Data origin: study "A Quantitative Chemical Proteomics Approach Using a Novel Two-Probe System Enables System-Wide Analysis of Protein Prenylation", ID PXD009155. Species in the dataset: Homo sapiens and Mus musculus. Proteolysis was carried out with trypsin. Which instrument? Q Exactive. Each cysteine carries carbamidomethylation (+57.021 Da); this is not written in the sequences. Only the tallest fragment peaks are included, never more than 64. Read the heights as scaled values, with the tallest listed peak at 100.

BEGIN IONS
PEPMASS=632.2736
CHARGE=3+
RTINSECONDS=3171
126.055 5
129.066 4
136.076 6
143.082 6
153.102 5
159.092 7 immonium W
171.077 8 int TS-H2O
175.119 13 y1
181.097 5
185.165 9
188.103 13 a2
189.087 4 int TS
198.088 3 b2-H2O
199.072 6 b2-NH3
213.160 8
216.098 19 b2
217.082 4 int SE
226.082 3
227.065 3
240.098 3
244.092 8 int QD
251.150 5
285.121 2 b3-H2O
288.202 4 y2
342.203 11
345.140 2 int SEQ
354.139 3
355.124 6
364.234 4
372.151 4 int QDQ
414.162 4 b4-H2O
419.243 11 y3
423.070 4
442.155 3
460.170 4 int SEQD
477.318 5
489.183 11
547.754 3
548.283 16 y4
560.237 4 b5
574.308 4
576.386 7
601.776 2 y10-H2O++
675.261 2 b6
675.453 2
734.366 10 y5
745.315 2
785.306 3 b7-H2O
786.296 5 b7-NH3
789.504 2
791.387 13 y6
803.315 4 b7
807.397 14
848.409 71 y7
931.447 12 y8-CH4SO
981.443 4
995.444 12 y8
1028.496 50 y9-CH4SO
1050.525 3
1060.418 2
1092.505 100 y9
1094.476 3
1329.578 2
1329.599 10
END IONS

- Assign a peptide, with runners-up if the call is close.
  NTSEQDQPM[+15.9949]GGWEMIR
Estimated probability: 99%

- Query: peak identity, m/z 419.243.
  The ion observed at m/z 419.243 is y3. It represents the last 3 residues (MIR), charge 1+.

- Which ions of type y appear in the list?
  y1, y2, y3, y4, y5, y6, y7, y8 and y9.

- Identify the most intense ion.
  Peak at m/z 1092.505, assigned y9: the last 9 residues (PMGGWEMIR), charge 1+.